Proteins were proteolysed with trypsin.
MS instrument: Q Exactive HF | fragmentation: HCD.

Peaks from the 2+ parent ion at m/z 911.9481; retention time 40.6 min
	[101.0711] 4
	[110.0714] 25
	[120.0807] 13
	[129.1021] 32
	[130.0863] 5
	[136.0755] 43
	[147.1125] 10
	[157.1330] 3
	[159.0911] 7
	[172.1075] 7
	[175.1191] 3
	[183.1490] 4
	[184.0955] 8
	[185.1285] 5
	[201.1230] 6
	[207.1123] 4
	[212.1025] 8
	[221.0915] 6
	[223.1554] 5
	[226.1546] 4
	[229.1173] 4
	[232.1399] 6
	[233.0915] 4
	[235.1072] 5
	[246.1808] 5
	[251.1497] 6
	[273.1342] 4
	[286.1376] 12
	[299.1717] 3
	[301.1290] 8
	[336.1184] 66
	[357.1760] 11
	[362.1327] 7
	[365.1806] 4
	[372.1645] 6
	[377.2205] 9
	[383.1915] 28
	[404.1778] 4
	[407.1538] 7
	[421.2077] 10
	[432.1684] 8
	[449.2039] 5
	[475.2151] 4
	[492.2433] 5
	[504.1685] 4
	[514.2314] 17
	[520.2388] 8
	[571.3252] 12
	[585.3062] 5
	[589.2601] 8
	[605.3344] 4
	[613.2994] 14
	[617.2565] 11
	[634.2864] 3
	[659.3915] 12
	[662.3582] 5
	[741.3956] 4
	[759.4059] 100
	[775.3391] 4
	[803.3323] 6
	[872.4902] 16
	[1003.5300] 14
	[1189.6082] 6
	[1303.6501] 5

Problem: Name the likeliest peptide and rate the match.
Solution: YGDLANWMIPGK(+100.02)MVK
Confidence: very strong
Next best: nothing close

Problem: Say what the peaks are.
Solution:
y1+: 147.1125
y2+: 246.1808
y3+: 377.2205
y4+: 605.3344
y5+: 662.3582
y6+: 759.4059
y7+: 872.4902
y8+: 1003.5300
y9+: 1189.6082
y10+: 1303.6501
b2+: 221.0915
b3+: 336.1184
b4+: 449.2039
b5+: 520.2388
b6+: 634.2864
y1-H2O+: 129.1021
y1-NH3+: 130.0863
b6-NH3+: 617.2565
b7-NH3+: 803.3323
a4+: 421.2077
a5+: 492.2433
int LA-CO: 157.1330
int LA: 185.1285
int DL-CO: 201.1230
int DL: 229.1173
int NW-CO: 273.1342
int GK(+100.02): 286.1376
int LAN: 299.1717
int NW: 301.1290
int GDLA: 357.1760
int ANW: 372.1645
int PGK(+100.02): 383.1915
int NWM: 432.1684
int PGK(+100.02)M: 514.2314
int PGK(+100.02)MV: 613.2994
immonium Y: 136.0755
immonium W: 159.0911

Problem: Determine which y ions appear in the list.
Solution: y1, y2, y3, y4, y5, y6, y7, y8, y9 and y10.

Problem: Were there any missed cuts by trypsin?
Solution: No site was missed.

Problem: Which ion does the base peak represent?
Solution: m/z 759.4059 = y6+; the last 6 residues (PGKMVK), charge 1+.